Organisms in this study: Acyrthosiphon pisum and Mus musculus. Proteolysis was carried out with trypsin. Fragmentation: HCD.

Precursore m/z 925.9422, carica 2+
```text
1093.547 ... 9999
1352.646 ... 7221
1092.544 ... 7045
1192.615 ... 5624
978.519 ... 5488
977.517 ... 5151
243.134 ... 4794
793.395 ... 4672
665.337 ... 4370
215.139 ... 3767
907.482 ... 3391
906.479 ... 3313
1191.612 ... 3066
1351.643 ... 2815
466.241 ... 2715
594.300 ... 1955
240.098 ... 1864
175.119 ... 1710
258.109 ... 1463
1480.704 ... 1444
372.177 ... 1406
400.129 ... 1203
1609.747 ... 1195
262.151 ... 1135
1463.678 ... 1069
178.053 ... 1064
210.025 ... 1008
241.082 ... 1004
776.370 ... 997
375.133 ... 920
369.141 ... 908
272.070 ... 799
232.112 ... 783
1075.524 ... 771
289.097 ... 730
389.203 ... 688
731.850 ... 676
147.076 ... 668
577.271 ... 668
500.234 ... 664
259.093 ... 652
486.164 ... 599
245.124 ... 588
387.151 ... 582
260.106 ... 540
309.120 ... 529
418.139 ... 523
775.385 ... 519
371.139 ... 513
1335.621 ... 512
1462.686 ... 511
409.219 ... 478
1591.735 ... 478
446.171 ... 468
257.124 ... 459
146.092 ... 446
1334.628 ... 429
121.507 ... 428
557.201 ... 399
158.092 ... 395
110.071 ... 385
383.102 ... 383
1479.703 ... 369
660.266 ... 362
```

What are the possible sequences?
LEEQC[+57.0215]VDALQAQGFSR, 0.99

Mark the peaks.
158.092  y1-NH3
175.119  y1
215.139  a2
232.112  C[+57.0215]V-CO internal
240.098  EQ-H2O internal
241.082  EE-H2O internal
243.134  b2
245.124  y2-NH3
257.124  AQG internal
258.109  EQ internal
259.093  EE internal
260.106  C[+57.0215]V internal
262.151  y2
289.097  QC[+57.0215] internal
369.141  EEQ-H2O internal
372.177  b3
375.133  C[+57.0215]VD internal
387.151  EEQ internal
400.129  EQC[+57.0215]-H2O internal
409.219  y3
418.139  EQC[+57.0215] internal
446.171  C[+57.0215]VDA internal
466.241  y4
500.234  b4
577.271  y5-NH3
594.300  y5
660.266  b5
665.337  y6
775.385  y7-H2O
776.370  y7-NH3
793.395  y7
906.479  y8
907.482  y8 13C
977.517  y9
978.519  y9 13C
1075.524  y10-NH3
1092.544  y10
1191.612  y11
1334.628  y12-NH3
1335.621  y12-NH3 13C
1351.643  y12
1462.686  y13-NH3
1479.703  y13

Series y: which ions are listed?
y1, y2, y3, y4, y5, y6, y7, y8, y9, y10, y11, y12 and y13.

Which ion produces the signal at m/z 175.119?
The ion observed at m/z 175.119 is y1. It represents the last residue (R), charge 1+.

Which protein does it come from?
5-oxoprolinase (Oplah, Q8K010, Mus musculus), residues 554 to 569.